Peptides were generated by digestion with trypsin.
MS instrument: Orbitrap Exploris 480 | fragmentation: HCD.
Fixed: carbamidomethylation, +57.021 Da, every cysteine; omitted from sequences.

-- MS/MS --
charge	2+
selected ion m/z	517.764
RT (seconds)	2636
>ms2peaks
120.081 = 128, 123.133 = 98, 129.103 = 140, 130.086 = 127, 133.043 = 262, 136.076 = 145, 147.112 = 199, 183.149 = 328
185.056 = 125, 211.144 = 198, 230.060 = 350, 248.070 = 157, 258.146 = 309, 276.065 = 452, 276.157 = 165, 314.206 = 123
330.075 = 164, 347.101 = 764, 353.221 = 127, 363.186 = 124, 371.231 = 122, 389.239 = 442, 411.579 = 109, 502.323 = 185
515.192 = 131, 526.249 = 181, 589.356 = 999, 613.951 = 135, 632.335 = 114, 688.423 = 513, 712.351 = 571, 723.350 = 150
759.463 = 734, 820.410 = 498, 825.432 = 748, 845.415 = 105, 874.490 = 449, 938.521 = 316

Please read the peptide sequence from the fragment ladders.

With m/z 517.764 and charge 2+, the precursor has a neutral mass of 1033.513 Da.

The y ions, taken from the C-terminus, build up from water plus a proton (19.018):
y1 147.112: +128.094 = K
y2 276.157: +129.045 = E
y3 389.239: +113.082 = L/I
y4 502.323: +113.084 = L/I
y5 589.356: +87.033 = S
y6 688.423: +99.067 = V
y7 759.463: +71.040 = A
y8 874.490: +115.027 = D
The last y ion falls 160.03 short of MH+, which corresponds to C(+57.02)

Beginning at a proton (1.007), read the b ions from the N-terminus:
b2 276.065: +275.058 = possibly C(+57.02) + D (order not shown)
b3 347.101: +71.036 = A

CDAVSILEK matches; calculated mass 1033.511 Da. These steps cannot tell L from I.

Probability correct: 99%
Fragment annotation: y1 147.11, y2 276.16, y3 389.24, y4 502.32, y5 589.36, y6 688.42, y7 759.46, y8 874.49, b2 276.07, b3 347.10, y1-H2O 129.10, y1-NH3 130.09, y2-H2O 258.15, y3-H2O 371.23, b5-H2O 515.19, a1 133.04, a2 248.07, SIL internal 314.21